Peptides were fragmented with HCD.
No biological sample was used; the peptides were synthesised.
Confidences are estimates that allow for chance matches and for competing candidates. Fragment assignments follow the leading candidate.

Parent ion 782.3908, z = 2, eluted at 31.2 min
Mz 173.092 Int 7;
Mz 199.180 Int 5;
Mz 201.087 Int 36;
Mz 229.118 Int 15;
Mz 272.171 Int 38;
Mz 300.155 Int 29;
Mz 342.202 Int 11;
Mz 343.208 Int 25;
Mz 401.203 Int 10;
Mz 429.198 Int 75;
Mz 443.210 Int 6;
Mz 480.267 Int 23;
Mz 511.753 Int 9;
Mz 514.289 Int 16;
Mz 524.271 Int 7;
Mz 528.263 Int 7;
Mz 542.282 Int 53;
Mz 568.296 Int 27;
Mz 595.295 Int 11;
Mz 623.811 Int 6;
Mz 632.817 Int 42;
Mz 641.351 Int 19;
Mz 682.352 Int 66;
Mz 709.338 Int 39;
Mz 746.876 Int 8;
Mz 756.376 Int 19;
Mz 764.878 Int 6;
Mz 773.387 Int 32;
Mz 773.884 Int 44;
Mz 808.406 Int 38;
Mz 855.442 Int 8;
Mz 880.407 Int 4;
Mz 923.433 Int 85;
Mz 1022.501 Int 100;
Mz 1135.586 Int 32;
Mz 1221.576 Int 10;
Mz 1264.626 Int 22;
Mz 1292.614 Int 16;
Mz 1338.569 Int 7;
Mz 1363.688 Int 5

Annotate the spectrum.
a2 173.09
b2 201.09
EV internal 229.12
y2 272.17
b3 300.16
VEI internal 342.20
y3 343.21
a4 401.20
b4 429.20
y4 480.27
y9 2+ 511.75
a5 514.29
b5-H2O 524.27
b5 542.28
y10 2+ 568.30
y5 595.30
y11-H2O 2+ 623.81
y11 2+ 632.82
b6 641.35
y12 2+ 682.35
y6 709.34
y13 2+ 746.88
b7 756.38
parent-H2O 2+ 773.39
parent-NH3 2+ 773.88
y7 808.41
b8 855.44
y8 923.43
y9 1022.50
y10 1135.59
b11 1221.58
y11 1264.63
b12 1292.61
y12 1363.69

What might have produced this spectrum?
AEVEIVDVNDHAPR (almost certain, 99%)